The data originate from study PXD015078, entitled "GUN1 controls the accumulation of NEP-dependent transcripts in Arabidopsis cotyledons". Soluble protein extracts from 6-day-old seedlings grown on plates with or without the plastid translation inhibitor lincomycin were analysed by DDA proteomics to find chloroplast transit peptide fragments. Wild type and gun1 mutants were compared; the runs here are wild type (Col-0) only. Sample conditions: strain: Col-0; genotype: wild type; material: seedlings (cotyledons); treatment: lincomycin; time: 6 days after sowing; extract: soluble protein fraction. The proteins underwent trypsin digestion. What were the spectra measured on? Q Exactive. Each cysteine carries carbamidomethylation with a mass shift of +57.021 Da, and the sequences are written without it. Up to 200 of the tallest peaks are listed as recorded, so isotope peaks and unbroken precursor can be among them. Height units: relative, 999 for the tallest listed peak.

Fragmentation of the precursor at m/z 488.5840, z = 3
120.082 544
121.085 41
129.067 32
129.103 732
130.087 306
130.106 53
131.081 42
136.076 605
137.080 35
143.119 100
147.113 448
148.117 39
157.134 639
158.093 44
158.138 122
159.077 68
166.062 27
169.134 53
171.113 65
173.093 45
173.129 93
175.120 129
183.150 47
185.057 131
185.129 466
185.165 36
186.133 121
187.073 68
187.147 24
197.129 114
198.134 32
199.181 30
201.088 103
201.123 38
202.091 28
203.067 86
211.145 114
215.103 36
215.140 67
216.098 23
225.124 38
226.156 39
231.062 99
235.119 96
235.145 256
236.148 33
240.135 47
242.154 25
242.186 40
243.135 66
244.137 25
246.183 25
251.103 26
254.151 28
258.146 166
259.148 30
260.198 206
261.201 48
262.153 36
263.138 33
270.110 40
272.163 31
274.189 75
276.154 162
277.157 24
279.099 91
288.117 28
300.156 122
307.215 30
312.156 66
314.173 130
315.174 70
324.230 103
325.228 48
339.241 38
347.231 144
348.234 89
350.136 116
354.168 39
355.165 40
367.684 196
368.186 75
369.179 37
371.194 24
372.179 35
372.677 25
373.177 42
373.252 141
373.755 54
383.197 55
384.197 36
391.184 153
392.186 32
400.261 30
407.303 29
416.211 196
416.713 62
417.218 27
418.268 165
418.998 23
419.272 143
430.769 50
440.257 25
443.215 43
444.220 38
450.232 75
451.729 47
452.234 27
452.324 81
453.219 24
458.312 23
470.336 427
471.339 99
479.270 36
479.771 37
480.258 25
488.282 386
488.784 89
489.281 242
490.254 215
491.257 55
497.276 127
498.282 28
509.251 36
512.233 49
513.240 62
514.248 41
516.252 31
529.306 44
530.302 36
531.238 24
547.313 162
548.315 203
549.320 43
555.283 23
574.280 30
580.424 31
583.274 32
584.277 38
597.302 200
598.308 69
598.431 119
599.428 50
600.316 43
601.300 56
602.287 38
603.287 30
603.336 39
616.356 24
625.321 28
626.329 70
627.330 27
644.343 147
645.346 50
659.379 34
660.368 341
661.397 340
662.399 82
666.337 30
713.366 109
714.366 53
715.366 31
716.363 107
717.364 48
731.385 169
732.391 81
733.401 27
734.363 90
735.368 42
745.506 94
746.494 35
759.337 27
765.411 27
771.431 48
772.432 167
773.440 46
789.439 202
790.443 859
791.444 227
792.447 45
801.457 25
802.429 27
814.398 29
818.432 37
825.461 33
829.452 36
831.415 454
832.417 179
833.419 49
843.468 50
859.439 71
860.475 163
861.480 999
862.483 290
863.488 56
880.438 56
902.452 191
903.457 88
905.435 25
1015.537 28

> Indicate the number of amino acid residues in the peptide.
13 amino acid residues.

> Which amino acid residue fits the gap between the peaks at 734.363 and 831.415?
Measured gap 97.052 versus residue mass 97.053: a match to proline (P).

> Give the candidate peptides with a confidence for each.
VYDAIAPHFSSTR, 99%

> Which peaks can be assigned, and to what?
120.082 → imm(F)
121.085 → imm(F) 13C
136.076 → imm(Y)
137.080 → imm(Y) 13C
158.093 → y1-NH3
175.120 → y1
235.145 → a2
236.148 → a2 13C
263.138 → b2
300.156 → internal-DAI
350.136 → internal-YDA
367.684 → y6^2+
368.186 → y6^2+ 13C
371.194 → internal-DAIA
416.211 → y7^2+
416.713 → y7^2+ 13C
417.218 → y7^2+ 13C2
443.215 → y8-NH3^2+
450.232 → y4
451.729 → y8^2+
452.234 → y8^2+ 13C
597.302 → y5
598.308 → y5 13C
601.300 → y11^2+
734.363 → y6
735.368 → y6 13C
831.415 → y7
832.417 → y7 13C
833.419 → y7 13C2
902.452 → y8
903.457 → y8 13C
1015.537 → y9

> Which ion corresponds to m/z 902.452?
The peak at m/z 902.452 belongs to y8, i.e. the last 8 residues (APHFSSTR), charge 1+.

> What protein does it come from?
tRNA (carboxymethyluridine(34)-5-O)-methyltransferase (TRM9, Q94A09), residues 79 to 91; it is shared, with other genes numbering 2.